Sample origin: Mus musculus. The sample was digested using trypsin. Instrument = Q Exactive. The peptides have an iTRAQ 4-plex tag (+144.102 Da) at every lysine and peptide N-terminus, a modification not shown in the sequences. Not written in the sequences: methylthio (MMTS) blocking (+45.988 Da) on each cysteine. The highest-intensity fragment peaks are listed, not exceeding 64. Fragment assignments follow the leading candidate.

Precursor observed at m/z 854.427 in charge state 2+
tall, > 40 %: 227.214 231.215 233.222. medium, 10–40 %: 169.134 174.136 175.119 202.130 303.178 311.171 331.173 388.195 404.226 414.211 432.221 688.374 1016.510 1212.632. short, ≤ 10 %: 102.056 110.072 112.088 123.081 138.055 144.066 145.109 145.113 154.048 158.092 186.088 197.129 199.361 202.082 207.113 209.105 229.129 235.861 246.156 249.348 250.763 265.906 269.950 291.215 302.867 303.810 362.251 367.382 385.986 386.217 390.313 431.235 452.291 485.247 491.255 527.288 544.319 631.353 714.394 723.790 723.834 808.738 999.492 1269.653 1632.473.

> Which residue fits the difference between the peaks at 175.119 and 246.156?
A difference of 71.037 is observed; it matches alanine (A), residue mass 71.037.

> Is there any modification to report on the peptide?
Yes, this peptide has oxidation on M9.

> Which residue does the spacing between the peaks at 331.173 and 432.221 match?
A residue mass of 101.048, that of threonine (T), matches the observed gap of 101.048.

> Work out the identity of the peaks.
| m/z | ion |
|---|---|
| 175.119 | y1 +R |
| 246.156 | y2 +A |
| 431.235 | y4 +GQ |
| 544.319 | y5 +I |
| 631.353 | y6 +S |
| 202.130 | b1 +G |
| 331.173 | b2 +E |
| 432.221 | b3 +T |
| 158.092 | y1-NH3 |
| 229.129 | y2-NH3 |
| 527.288 | y5-NH3 |
| 714.394 | y7-CH4SO |
| 1016.510 | y10-CH4SO |
| 1212.632 | y12-CH4SO |
| 414.211 | b3-H2O |
| 174.136 | a1 |
| 303.178 | a2 |
| 404.226 | a3 |
| 311.171 | internal PVN |
| 102.056 | Imm-E |
| 112.088 | Imm-R-NH3 |
| 145.109 | whole tag |

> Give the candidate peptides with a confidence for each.
GETPVNSTM[+15.9949]SIGQAR
Confidence: very high
Close rivals: none in contention

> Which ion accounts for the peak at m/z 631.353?
m/z 631.353 corresponds to y6, i.e. the last 6 residues (SIGQAR), charge 1+.

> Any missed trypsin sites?
No site was missed.

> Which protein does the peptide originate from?
Guanine nucleotide-binding protein G(I)/G(S)/G(O) subunit gamma-3 (Gng3, P63216), residues 3 to 17.